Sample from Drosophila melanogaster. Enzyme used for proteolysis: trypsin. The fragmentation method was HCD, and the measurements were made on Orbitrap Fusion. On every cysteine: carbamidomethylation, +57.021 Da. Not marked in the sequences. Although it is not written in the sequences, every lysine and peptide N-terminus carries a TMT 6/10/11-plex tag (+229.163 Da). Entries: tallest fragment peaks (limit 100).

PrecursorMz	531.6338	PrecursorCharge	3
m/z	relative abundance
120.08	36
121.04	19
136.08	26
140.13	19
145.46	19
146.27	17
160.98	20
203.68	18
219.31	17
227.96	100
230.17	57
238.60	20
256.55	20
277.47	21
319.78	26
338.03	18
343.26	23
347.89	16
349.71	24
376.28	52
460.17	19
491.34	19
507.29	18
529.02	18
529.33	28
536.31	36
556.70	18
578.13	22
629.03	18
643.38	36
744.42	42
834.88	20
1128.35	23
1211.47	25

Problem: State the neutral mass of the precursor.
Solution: 1591.880 Da, from (m/z − 1.00728) × 3.

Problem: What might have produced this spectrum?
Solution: LWNTLAECK [0.99]

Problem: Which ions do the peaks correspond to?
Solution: 230.17 tag ion, 343.26 b1, 376.28 y1, 529.33 b2, 536.31 y2, 643.38 b3, 744.42 b4

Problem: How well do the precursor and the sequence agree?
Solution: The theoretical value, m/z 531.6339, yields a relative error of -0.1 ppm.

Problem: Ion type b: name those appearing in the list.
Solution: b1, b2, b3 and b4.

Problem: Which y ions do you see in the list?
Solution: y1 and y2.